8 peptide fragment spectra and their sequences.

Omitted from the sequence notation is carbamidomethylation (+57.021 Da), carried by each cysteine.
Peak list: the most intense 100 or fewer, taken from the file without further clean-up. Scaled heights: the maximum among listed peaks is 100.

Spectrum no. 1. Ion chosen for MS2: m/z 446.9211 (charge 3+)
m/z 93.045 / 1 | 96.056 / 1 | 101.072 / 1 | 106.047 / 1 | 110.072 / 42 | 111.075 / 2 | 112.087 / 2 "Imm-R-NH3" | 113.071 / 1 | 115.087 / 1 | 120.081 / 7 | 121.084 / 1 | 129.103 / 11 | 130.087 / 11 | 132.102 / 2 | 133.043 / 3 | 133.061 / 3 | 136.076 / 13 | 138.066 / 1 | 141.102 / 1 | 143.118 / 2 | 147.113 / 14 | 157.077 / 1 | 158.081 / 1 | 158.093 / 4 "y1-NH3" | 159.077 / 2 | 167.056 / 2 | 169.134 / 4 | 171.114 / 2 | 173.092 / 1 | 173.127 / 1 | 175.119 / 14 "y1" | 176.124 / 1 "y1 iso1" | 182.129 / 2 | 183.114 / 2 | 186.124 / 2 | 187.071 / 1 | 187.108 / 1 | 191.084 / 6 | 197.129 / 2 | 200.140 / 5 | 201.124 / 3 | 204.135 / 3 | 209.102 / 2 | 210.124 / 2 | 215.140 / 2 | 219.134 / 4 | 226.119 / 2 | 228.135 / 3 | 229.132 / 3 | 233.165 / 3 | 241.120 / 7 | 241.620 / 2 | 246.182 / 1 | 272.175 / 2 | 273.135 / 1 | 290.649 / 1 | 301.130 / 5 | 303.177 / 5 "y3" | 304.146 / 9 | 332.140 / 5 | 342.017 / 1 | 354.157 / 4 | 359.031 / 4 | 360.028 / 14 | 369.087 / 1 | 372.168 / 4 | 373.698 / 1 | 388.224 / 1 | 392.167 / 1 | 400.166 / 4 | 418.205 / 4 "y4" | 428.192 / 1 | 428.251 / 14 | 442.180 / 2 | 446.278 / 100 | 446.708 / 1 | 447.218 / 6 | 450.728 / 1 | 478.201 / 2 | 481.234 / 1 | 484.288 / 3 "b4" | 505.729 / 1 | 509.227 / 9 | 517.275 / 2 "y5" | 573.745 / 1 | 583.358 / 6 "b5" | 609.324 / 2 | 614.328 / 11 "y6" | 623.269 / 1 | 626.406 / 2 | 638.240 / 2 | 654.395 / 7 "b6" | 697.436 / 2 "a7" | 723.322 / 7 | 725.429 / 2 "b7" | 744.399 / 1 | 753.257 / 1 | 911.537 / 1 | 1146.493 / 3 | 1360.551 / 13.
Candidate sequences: {"REVVVAAPVDAGR": 0.99}
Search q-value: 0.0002
Organism: Streptomyces rimosus
Precursor neutral mass: 1337.741 Da

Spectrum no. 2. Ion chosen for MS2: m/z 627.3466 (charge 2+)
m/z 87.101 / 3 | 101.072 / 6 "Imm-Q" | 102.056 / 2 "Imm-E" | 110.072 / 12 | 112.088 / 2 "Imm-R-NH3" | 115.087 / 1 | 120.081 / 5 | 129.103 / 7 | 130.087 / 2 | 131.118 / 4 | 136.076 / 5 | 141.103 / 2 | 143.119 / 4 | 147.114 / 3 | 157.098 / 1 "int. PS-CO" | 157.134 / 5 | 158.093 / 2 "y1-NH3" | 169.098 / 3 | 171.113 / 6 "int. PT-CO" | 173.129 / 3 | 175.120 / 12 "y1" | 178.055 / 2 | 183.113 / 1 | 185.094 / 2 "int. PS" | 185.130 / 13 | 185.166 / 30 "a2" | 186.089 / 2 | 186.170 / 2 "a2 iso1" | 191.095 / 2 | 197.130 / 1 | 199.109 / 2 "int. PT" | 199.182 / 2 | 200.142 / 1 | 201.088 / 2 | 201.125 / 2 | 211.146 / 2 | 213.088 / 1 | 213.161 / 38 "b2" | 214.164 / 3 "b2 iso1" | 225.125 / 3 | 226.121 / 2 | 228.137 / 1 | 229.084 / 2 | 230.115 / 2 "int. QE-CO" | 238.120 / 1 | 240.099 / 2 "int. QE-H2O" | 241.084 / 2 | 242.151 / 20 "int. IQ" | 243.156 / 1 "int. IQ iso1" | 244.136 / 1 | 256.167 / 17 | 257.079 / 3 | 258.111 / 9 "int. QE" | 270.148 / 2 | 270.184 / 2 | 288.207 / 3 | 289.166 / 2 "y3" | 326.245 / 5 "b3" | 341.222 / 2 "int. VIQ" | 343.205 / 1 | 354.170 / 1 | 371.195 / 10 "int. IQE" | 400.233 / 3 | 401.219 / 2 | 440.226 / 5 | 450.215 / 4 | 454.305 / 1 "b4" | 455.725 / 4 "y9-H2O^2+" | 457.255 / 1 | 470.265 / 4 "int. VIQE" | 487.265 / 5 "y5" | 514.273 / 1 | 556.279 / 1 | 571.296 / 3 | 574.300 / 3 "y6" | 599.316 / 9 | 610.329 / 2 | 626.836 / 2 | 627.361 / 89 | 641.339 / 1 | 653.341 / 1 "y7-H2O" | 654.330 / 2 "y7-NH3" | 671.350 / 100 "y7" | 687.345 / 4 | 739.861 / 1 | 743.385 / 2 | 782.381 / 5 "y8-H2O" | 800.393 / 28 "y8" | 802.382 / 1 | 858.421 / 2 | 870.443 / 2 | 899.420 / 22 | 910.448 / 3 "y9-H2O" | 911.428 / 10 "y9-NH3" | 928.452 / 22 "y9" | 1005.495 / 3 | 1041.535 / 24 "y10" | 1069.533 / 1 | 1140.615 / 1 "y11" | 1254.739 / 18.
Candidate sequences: {"IVIQEPSPTGGR": 0.99}
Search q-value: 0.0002
Precursor neutral mass: 1252.679 Da

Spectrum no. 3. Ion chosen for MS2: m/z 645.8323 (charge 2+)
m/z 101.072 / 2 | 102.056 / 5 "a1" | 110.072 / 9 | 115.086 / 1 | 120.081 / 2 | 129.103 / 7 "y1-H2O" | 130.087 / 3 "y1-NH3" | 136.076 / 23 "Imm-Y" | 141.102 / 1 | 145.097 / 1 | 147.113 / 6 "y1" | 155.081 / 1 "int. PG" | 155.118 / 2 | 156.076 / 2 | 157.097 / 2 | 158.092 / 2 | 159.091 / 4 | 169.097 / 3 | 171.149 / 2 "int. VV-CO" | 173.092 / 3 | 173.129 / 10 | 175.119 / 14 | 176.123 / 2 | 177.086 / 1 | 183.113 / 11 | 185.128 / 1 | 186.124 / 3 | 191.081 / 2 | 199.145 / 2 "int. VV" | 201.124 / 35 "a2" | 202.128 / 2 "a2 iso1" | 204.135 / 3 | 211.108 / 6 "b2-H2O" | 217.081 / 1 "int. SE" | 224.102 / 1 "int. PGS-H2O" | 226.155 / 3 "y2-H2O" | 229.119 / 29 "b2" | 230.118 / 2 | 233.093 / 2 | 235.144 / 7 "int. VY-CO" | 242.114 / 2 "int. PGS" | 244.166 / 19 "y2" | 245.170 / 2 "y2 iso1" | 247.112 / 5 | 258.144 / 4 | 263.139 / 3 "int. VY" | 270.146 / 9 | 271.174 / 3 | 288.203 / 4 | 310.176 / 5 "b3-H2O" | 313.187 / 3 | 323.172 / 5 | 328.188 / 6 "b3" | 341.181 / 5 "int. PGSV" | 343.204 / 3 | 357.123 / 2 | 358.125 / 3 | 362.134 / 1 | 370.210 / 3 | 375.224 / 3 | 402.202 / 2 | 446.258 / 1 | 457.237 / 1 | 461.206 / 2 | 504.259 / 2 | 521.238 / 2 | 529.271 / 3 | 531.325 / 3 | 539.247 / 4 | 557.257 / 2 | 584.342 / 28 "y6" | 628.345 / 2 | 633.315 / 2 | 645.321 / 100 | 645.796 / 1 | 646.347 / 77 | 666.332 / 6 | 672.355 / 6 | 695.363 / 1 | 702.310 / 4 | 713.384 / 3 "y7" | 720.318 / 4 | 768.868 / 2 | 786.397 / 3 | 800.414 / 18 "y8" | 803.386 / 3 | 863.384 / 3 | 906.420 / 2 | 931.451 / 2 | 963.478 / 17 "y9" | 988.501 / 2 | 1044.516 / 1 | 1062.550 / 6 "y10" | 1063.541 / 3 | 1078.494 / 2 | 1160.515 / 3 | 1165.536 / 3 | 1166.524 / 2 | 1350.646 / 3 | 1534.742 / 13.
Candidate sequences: {"EVVYSEPGSVPK": 0.99}
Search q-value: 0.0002
Organism: Streptomyces rimosus
Precursor neutral mass: 1289.650 Da

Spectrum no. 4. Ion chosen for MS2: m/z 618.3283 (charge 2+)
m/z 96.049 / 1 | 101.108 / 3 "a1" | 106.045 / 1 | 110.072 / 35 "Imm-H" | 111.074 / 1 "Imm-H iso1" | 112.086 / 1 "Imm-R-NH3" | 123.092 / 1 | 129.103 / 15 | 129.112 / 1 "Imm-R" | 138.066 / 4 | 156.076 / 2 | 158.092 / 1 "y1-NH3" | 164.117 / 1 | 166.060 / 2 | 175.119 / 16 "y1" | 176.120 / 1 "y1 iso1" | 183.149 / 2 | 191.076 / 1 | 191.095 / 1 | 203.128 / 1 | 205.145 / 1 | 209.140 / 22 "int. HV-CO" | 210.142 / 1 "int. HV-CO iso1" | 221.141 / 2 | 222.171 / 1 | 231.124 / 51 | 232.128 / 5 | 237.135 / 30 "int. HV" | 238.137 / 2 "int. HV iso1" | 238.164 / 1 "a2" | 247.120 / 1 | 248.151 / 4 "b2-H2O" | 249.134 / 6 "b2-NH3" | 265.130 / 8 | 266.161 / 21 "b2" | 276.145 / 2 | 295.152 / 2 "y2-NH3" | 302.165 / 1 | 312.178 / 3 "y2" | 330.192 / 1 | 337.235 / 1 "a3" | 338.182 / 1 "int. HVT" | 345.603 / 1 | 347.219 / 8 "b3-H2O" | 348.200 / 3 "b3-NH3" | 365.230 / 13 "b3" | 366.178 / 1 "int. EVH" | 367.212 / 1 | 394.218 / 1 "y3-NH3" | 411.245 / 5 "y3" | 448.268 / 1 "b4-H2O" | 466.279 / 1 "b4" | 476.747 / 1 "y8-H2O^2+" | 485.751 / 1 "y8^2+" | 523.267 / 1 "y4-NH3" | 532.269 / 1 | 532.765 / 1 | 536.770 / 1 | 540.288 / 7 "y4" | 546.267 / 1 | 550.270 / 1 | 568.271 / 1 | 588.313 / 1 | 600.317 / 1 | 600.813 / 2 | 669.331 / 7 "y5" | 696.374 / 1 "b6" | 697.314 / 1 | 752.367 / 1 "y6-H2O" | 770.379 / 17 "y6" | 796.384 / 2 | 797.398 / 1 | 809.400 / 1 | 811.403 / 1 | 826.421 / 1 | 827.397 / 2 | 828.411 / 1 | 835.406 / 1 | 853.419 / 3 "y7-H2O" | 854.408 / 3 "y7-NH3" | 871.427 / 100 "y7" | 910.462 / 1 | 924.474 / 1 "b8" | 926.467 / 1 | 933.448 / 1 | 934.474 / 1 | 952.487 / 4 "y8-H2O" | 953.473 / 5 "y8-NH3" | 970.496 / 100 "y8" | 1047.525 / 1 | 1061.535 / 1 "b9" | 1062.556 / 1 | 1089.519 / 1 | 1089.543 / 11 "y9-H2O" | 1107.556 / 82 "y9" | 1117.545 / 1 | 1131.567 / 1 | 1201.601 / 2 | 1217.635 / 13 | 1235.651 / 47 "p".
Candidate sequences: {"KHVTTEEVHR": 0.99}
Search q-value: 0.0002
Organism: Streptomyces rimosus
Precursor neutral mass: 1234.642 Da

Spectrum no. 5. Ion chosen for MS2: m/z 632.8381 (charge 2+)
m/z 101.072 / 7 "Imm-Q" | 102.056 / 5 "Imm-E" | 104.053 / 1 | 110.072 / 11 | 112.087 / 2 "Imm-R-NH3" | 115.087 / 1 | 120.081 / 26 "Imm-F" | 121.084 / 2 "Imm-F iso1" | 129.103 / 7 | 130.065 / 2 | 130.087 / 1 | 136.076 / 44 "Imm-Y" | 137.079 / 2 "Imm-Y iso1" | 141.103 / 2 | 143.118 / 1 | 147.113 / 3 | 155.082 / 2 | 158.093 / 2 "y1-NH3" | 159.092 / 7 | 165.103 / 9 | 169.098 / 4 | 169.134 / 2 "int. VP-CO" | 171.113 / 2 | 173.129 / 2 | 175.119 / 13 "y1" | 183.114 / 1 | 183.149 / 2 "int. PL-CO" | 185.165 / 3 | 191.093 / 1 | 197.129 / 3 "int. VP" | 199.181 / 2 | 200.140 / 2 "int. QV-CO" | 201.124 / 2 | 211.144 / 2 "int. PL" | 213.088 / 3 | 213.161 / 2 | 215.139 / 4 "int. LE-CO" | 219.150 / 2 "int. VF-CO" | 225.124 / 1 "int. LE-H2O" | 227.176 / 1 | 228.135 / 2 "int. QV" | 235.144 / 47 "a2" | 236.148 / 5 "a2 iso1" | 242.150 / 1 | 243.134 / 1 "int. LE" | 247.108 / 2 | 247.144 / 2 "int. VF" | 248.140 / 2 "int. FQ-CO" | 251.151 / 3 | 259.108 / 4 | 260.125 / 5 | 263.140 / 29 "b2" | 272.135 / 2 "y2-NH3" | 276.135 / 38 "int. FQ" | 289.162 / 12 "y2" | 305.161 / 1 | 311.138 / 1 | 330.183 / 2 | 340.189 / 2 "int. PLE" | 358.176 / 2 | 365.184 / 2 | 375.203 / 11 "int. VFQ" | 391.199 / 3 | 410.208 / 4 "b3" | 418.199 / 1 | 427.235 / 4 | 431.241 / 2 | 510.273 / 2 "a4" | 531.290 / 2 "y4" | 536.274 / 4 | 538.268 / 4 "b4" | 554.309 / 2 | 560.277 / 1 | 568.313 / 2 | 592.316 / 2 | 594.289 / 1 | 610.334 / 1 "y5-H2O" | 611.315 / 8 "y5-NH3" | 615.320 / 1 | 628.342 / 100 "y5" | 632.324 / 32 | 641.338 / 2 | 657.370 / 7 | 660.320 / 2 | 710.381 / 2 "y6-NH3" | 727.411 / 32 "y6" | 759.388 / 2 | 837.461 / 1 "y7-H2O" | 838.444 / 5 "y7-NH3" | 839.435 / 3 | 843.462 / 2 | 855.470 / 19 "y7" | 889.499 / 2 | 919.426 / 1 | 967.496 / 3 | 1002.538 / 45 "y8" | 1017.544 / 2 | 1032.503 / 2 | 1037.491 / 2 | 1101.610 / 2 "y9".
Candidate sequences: {"YVFQVPLENR": 0.99}
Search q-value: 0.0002
Organism: Streptomyces rimosus
Precursor neutral mass: 1263.662 Da

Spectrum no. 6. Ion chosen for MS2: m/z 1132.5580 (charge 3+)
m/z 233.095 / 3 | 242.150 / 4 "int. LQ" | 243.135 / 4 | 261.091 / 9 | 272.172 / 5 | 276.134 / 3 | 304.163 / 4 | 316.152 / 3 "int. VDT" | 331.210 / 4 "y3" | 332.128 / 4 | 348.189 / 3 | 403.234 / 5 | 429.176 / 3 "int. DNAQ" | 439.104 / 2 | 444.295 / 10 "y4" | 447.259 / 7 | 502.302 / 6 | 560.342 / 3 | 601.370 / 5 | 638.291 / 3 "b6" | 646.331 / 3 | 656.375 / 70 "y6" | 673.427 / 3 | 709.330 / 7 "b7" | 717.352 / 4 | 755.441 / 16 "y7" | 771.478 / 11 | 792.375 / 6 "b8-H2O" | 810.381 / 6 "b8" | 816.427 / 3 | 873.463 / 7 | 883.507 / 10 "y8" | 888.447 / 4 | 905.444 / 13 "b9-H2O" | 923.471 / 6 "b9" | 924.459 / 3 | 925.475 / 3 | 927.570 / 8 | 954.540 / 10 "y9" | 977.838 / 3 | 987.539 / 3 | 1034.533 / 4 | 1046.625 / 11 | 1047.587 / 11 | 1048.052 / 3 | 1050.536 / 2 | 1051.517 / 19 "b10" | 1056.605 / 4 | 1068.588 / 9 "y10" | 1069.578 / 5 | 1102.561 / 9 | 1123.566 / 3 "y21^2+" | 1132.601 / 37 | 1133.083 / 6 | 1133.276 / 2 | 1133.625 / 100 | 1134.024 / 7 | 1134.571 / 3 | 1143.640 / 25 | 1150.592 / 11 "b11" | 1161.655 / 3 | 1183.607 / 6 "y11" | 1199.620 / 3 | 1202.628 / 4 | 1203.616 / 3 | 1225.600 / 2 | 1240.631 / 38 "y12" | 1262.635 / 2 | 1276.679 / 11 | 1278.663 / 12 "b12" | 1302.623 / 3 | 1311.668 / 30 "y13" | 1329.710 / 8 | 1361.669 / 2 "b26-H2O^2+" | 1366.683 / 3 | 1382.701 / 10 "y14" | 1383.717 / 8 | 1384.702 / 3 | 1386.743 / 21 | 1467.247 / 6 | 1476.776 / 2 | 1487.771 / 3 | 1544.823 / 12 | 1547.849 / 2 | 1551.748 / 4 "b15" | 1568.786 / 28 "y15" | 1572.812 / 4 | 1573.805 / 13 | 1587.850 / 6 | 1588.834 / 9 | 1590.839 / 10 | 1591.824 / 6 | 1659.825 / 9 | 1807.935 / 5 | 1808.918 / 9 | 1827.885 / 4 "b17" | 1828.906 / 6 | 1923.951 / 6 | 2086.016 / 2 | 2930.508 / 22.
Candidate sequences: {"GHVDTQATLQVQGTDYIWAAGDNAQVPDLVGR": 0.99}
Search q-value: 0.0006
Organism: Streptomyces rimosus
Precursor neutral mass: 3394.652 Da

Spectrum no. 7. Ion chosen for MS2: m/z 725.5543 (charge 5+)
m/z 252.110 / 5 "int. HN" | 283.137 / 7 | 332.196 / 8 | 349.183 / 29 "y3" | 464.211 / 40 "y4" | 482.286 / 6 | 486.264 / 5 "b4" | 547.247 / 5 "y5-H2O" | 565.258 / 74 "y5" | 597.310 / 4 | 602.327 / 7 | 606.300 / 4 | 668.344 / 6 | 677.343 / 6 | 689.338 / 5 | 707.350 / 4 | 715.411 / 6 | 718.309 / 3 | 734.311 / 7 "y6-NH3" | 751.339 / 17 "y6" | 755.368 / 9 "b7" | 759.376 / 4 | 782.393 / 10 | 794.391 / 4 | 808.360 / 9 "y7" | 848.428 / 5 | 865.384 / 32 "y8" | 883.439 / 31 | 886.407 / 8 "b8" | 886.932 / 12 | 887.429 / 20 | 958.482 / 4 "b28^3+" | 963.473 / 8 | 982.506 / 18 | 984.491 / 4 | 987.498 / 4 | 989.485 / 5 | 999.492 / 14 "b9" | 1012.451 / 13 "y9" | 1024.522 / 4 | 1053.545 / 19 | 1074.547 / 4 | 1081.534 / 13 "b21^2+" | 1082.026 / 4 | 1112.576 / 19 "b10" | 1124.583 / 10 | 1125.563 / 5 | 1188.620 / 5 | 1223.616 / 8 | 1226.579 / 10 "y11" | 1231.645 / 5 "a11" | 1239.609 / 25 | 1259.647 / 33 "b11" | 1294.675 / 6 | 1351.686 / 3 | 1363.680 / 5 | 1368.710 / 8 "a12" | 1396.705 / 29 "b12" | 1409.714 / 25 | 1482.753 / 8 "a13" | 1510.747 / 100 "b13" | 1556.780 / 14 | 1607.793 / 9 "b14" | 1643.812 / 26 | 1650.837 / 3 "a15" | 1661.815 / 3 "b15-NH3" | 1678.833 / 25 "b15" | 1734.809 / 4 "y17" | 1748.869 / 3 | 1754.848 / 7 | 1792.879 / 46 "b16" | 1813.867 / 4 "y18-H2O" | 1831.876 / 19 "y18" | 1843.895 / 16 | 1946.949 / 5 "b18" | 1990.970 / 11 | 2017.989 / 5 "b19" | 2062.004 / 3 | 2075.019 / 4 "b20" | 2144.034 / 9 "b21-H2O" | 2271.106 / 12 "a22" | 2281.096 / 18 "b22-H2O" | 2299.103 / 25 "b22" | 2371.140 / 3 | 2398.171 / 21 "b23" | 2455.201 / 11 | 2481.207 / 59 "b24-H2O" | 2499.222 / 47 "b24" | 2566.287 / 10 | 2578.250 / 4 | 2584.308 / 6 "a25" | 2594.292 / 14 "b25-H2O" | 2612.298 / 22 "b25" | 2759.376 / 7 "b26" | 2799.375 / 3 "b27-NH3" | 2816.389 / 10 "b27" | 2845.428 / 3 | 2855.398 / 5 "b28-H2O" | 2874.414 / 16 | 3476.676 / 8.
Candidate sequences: {"SELRPGDMLLFHNPANPGAGSHVTLFGGWTDSSR": 0.99}
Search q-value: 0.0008
Organism: Streptomyces rimosus
Precursor neutral mass: 3622.735 Da

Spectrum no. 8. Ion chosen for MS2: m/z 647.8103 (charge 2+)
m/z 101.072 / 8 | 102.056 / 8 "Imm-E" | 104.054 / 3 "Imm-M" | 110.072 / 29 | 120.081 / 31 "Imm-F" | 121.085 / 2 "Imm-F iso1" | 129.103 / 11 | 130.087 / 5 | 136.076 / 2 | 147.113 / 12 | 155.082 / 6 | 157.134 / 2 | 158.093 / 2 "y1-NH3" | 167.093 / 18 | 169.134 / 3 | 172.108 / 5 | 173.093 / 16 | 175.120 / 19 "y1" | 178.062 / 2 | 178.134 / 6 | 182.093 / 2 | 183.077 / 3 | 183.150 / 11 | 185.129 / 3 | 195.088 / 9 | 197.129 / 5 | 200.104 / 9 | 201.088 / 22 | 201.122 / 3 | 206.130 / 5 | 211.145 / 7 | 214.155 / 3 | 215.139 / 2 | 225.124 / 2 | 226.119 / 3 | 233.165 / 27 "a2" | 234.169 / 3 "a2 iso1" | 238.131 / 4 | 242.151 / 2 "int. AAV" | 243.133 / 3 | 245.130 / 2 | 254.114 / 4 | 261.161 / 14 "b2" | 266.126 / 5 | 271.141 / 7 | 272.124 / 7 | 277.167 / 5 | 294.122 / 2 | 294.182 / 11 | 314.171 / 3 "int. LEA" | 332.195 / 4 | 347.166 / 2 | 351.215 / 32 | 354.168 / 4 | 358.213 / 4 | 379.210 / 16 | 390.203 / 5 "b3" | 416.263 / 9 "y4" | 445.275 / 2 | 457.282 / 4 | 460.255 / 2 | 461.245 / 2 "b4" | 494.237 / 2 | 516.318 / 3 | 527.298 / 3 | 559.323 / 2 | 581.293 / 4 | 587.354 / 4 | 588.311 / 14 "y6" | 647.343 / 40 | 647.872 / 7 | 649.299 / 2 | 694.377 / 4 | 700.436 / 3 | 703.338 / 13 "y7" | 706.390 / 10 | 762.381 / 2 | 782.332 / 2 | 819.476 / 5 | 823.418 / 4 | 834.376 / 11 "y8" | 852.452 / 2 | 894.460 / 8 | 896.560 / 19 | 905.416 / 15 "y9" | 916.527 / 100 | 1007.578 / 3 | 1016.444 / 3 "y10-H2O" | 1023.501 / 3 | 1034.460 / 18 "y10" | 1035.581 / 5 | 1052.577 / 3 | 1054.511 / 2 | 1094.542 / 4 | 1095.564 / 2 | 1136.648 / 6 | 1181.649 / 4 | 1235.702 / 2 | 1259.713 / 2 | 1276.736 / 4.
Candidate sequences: {"FLEAMDGDAAVR": 0.99}
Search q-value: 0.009
Organism: Streptomyces rimosus
Precursor neutral mass: 1293.606 Da

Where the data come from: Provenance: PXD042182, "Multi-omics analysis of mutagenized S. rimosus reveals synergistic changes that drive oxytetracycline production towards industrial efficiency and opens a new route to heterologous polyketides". The sample derives from Streptomyces rimosus subsp. rimosus. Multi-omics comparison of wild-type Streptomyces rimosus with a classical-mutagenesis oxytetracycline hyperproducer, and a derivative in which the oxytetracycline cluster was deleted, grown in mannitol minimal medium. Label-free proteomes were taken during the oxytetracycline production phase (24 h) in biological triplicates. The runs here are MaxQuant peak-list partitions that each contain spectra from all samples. Enzymatic digestion was performed using trypsin. The peptides were measured on Q Exactive HF. Charge deconvolution was applied to those fragments whose charge was readable.